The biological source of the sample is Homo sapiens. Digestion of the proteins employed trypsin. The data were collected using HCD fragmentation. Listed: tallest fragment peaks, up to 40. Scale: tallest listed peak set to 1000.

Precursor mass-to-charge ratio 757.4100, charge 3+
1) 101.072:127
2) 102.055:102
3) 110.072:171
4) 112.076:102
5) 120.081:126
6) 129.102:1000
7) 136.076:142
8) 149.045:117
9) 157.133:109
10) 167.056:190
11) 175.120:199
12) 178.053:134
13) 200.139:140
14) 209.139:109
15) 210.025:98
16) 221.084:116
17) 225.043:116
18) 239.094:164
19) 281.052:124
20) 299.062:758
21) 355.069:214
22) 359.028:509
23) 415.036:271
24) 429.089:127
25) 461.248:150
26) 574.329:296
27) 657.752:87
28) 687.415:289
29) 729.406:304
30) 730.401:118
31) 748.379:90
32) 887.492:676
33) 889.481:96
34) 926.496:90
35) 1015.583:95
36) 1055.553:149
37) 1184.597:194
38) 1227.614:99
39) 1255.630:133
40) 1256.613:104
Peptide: LAKERQEAEEAKEALLQASR (fairly high, 90%)
Mods: none; Molecular formula: C95H164N30O34; Theoretical neutral mass: 2269.2026 Da; Precursor mass error: +2.4 ppm; From protein: Moesin (MSN, P26038); Position in protein: 389-408; Neutral mass: 2269.208 Da
Assigned peaks:
ion	m/z
y1	175.120
y4	461.248
y5	574.329
y6	687.415
y8	887.492
y9	1015.583
b8	926.496
b9	1055.553
b10	1184.597
b11	1255.630
b13-17^2	748.379
a2	157.133
imm Q	101.072
imm E	102.055